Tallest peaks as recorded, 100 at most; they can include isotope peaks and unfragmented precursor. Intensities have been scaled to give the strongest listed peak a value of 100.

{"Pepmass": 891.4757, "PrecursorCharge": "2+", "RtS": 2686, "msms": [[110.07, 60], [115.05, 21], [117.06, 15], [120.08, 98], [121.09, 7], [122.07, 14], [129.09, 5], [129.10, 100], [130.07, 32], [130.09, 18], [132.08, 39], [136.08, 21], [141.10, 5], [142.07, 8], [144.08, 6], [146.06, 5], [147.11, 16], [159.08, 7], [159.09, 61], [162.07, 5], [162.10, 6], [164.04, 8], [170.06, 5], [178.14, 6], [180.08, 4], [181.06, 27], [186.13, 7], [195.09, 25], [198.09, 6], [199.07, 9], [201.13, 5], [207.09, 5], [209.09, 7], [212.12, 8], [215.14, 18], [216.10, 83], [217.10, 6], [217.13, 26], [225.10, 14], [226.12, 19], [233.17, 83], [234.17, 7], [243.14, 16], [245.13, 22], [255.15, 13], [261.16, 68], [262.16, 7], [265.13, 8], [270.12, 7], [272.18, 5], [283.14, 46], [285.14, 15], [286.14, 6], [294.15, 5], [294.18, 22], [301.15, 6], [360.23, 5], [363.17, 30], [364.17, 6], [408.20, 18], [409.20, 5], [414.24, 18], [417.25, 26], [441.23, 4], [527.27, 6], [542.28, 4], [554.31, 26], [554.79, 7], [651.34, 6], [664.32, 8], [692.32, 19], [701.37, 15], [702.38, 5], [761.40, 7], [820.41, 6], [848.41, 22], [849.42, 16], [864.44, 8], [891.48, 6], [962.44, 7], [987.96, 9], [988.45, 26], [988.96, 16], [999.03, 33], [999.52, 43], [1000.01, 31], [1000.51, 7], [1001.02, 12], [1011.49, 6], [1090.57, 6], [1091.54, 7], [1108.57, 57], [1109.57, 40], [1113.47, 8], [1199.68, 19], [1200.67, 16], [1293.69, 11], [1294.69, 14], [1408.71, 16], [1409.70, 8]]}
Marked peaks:
147.11  y1
360.23  y3
417.25  y4
554.31  y5
701.37  y6
864.44  y7
1108.57  y9
554.79  y9^2+
1293.69  y11
1408.71  y12
261.16  b2
761.40  b13^2+
129.10  y1-18
130.09  y1-17
1091.54  y9-17
233.17  a2
286.14  internal IN[Deamidated]G
301.15  internal N[Deamidated]GK
408.20  internal PFY
414.24  internal IN[Deamidated]GK
441.23  internal FHGV
692.32  internal PFYFH
110.07  imm H
120.08  imm F
136.08  imm Y
121.09  imm F M+1
234.17  a2 M+1
262.16  b2 M+1
409.20  internal PFY M+1
702.38  y6 M+1
1109.57  y9 M+1
1294.69  y11 M+1
Candidate sequences:
1) FLIN[Deamidated]GKPFYFHGVNK [confident]
PTMs: deamidation on N4 | Calculated mass: 1780.9301 Da | Error: +3.8 ppm | Matched intensity: 44% | Protein match: Beta-glucuronidase (GUSB, P08236) | Location: 336-350 | Precursor neutral mass: 1780.937 Da | Residues the ladder does not order: F1-L2, G5-K6, P7-F8

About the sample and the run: Source organism: Homo sapiens. MS2 fragmentation method: HCD.